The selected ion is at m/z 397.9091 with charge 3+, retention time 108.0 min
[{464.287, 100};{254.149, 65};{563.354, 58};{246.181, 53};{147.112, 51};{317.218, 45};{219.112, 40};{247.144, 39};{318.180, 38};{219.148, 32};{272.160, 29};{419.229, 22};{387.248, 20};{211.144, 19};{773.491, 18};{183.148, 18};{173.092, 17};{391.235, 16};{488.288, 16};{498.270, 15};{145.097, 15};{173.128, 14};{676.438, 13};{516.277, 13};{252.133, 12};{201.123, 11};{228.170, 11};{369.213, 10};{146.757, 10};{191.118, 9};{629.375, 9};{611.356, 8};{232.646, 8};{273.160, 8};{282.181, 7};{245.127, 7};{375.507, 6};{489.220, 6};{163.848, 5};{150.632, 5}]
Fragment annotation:
464.29 → y4
254.15 → b3-H2O
563.35 → y5
246.18 → y2
147.11 → y1
317.22 → y3
219.11 → internal FA
247.14 → internal VF
318.18 → internal VFA
219.15 → internal VF-CO
272.16 → b3
419.23 → b4
387.25 → y7++
211.14 → internal PL
773.49 → y7
183.15 → internal PL-CO
173.09 → b2
391.24 → a4
488.29 → a5
498.27 → b5-H2O
145.10 → a2
173.13 → internal TV-CO
676.44 → y6
516.28 → b5
201.12 → internal TV
228.17 → y2-H2O
191.12 → internal FA-CO
611.36 → b6-H2O
232.65 → y4++
282.18 → y5++
245.13 → internal FP
Leading candidate: ATVFPLVFAVK
Posterior probability: 0.99
Close rivals: none
Modifications: none | Calculated monoisotopic mass: 1190.7063 Da | Backbone bonds with an ion: 9 of 10 | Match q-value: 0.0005 | Observed mass: 1190.705 Da

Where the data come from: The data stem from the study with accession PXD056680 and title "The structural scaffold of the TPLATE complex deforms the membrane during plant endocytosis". Sampled organism(s): Arabidopsis thaliana. Protein cleavage by trypsin.